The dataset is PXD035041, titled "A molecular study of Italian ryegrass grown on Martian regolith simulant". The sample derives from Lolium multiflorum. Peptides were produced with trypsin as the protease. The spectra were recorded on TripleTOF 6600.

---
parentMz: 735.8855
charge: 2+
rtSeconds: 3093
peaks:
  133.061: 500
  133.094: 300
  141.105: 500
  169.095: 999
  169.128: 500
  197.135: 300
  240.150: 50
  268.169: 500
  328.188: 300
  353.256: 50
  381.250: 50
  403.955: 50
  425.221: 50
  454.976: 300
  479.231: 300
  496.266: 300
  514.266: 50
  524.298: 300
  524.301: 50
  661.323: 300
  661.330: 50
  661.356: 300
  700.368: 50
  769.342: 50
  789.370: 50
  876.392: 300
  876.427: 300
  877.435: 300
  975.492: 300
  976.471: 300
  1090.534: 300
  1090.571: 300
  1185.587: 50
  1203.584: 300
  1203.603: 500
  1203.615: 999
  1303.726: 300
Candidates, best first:
* APVIDVSQFGYFK: tentative, 50%
* APVLDVSQFGYFK: tentative, 50%
Fragment assignments for the first candidate: 169.095 b2, 141.105 a2, 268.169 b3, 1203.603 y10, 328.188 internal VID, 479.231 y8-H2O++, 496.266 b5, 876.427 y7, 877.435 y7 13C, 975.492 y8, 1090.534 y9, 353.256 a4, 381.250 b4, 514.266 y4, 524.301 internal PVIDV, 661.330 y5, 700.368 y12++, 1185.587 y10-H2O